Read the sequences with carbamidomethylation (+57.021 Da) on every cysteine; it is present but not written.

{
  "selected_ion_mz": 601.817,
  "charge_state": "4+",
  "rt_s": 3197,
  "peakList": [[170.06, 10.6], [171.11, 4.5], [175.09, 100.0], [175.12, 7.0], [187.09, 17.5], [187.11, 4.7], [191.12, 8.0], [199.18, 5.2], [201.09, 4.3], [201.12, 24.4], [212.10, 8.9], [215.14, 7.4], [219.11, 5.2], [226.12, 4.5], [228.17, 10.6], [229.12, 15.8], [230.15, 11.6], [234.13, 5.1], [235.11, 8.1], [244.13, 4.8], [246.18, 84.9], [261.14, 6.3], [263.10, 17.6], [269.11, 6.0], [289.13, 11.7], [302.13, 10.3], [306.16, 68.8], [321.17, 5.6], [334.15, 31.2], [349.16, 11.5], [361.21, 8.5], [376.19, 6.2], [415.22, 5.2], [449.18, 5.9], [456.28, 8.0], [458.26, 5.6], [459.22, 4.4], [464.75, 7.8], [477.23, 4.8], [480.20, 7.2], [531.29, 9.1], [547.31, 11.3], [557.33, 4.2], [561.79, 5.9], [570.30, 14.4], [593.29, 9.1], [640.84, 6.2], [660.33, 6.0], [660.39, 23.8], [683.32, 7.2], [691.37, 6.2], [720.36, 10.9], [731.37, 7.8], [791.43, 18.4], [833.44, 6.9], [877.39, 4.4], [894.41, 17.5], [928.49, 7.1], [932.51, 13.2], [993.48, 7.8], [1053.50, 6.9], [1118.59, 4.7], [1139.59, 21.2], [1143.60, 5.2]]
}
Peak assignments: 246.18 y2 +VK, 361.21 y3 +D, 547.31 y5 +SV, 660.39 y6 +I, 791.43 y7 +M, 928.49 y8 +H, 464.75 y8²⁺, 1139.59 y10 +PN, 570.30 y10²⁺, 334.15 b2 +FW, 1053.50 b8, 720.36 b18³⁺, 228.17 y2-H2O, 561.79 y10-NH3²⁺, 306.16 a2, 302.13 int SVD, 349.16 int PNH, 376.19 int FDL, 415.22 int ISVD, 449.18 int WFD, 456.28 int KDIV, 458.26 int DLTK, 477.23 int FDLT, 480.20 int PNHM, 593.29 int PNHMI
Peptide: FWFDLTKDIVPNHMISVDVK
Assignment confidence: high
Competing matches: none
Molecular formula: C113H170N26O30S
Theoretical neutral mass: 2403.2297 Da
Intensity explained: 49%
Bond coverage: 9 of 19
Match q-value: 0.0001
From protein: Phosphoribosylaminoimidazole-succinocarboxamide synthase (purC, C7GDM8)
Taxon: Roseburia intestinalis
Neutral mass: 2403.239 Da
Stretches of unproven order: F1-W2, F3-D8, I9-V10, P11-N12, S16-V17, V19-K20

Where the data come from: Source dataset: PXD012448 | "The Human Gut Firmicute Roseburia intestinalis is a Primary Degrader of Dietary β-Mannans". Taxon: Roseburia intestinalis L1-82. Enzyme used for proteolysis: trypsin. Data were collected with HCD fragmentation on Q Exactive.